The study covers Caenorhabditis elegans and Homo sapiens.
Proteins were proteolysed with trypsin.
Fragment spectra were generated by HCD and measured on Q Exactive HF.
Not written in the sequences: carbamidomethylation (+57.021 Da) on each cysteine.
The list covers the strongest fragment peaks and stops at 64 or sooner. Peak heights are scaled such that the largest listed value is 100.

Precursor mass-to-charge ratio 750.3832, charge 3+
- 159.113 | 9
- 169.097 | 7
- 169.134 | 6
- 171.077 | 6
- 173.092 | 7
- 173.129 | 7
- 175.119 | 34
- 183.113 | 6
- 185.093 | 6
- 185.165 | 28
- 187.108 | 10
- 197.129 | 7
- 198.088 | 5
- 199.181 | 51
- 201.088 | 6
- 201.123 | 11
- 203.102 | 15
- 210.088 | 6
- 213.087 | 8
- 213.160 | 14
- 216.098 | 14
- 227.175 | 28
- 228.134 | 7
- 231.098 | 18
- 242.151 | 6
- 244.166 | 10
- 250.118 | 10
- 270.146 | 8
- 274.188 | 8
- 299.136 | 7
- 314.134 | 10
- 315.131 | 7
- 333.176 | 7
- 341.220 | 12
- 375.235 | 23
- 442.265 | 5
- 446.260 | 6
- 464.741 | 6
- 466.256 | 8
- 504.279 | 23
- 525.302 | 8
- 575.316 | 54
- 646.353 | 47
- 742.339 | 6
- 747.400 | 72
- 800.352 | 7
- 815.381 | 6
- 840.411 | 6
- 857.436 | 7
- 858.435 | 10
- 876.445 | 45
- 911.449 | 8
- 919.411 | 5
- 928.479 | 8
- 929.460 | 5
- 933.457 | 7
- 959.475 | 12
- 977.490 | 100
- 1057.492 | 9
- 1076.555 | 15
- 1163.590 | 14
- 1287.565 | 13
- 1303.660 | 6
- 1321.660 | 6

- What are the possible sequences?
  LLNTTAENAGTSVTETAAETVR (confidence 0.99)

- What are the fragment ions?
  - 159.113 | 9 SV-28 internal
- 169.097 | 7 SV-18 internal
- 169.134 | 6 ?
- 171.077 | 6 ?
- 173.092 | 7 TA internal
- 173.129 | 7 VT-28 internal
- 175.119 | 34 y1
- 183.113 | 6 VT-18 internal
- 185.093 | 6 TT-18 internal
- 185.165 | 28 ?
- 187.108 | 10 SV internal
- 197.129 | 7 ?
- 198.088 | 5 NT-18 internal
- 199.181 | 51 a2
- 201.088 | 6 AE internal
- 201.123 | 11 VT internal
- 203.102 | 15 TT internal
- 210.088 | 6 ?
- 213.087 | 8 TE-18 internal
- 213.160 | 14 ?
- 216.098 | 14 NT internal
- 227.175 | 28 b2
- 228.134 | 7 LN internal
- 231.098 | 18 TE internal
- 242.151 | 6 ?
- 244.166 | 10 ?
- 250.118 | 10 ?
- 270.146 | 8 ?
- 274.188 | 8 y2
- 299.136 | 7 ?
- 314.134 | 10 ?
- 315.131 | 7 AEN internal
- 333.176 | 7 ?
- 341.220 | 12 b3
- 375.235 | 23 y3
- 442.265 | 5 b4
- 446.260 | 6 ?
- 464.741 | 6 ?
- 466.256 | 8 ?
- 504.279 | 23 y4
- 525.302 | 8 b5-18
- 575.316 | 54 y5
- 646.353 | 47 y6
- 742.339 | 6 ?
- 747.400 | 72 y7
- 800.352 | 7 ?
- 815.381 | 6 ?
- 840.411 | 6 b8-17
- 857.436 | 7 b8
- 858.435 | 10 y8-18
- 876.445 | 45 y8
- 911.449 | 8 b9-17
- 919.411 | 5 ?
- 928.479 | 8 b9
- 929.460 | 5 ?
- 933.457 | 7 ?
- 959.475 | 12 y9-18
- 977.490 | 100 y9
- 1057.492 | 9 ?
- 1076.555 | 15 y10
- 1163.590 | 14 y11
- 1287.565 | 13 ?
- 1303.660 | 6 y13-18
- 1321.660 | 6 y13

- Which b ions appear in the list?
  b2, b3, b4, b8 and b9.